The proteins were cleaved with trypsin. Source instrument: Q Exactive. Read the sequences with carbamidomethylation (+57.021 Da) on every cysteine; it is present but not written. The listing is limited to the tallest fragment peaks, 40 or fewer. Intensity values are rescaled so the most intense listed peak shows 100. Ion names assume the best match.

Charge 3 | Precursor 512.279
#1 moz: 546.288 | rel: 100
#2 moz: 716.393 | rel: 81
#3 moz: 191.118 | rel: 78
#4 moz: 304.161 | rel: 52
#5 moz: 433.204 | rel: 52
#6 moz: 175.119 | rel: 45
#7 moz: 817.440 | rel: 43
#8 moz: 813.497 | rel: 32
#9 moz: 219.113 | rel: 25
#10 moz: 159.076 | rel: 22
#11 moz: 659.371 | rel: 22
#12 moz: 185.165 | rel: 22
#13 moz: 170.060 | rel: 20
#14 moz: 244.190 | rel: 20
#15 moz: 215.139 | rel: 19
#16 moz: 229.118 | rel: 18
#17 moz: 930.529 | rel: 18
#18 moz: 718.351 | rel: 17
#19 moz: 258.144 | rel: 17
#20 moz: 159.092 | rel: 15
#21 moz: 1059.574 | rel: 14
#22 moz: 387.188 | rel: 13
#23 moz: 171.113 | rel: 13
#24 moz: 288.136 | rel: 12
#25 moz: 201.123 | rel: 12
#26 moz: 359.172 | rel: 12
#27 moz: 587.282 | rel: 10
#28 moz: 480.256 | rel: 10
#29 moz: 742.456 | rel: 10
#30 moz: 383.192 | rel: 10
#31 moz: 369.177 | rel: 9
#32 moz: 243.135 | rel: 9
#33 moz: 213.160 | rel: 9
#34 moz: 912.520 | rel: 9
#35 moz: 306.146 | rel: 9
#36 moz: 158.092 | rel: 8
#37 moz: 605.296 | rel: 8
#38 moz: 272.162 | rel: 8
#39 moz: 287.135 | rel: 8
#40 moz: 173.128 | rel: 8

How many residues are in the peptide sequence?
The peptide has 14 residues.

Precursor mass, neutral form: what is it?
Subtract 1.00728 from the m/z and multiply the result by 3: 1533.815 Da.

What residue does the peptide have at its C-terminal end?
R, that is, arginine.

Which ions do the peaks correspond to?
175.119 = y1 +R, 304.161 = y2 +E, 433.204 = y3 +E, 546.288 = y4 +I, 659.371 = y5 +I, 716.393 = y6 +G, 817.440 = y7 +T, 930.529 = y8 +L, 1059.574 = y9 +E, 219.113 = b2 +AF, 306.146 = b3 +S, 605.296 = b6 +AVE, 158.092 = y1-NH3, 287.135 = y2-NH3, 912.520 = y8-H2O, 288.136 = b3-H2O, 359.172 = b4-H2O, 587.282 = b6-H2O, 191.118 = a2, 159.076 = internal SA, 171.113 = internal AV, 201.123 = internal VE-CO, 215.139 = internal LT, 229.118 = internal VE, 243.135 = internal EL, 258.144 = internal SAV, 272.162 = internal LTG, 387.188 = internal SAVE

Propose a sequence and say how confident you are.
AFSAVELTGIIEER - 99%

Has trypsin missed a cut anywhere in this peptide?
Count: 0.

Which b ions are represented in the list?
b2, b3 and b6.

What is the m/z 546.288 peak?
For m/z 546.288, the assignment is y4: the last 4 residues (IEER), charge 1+.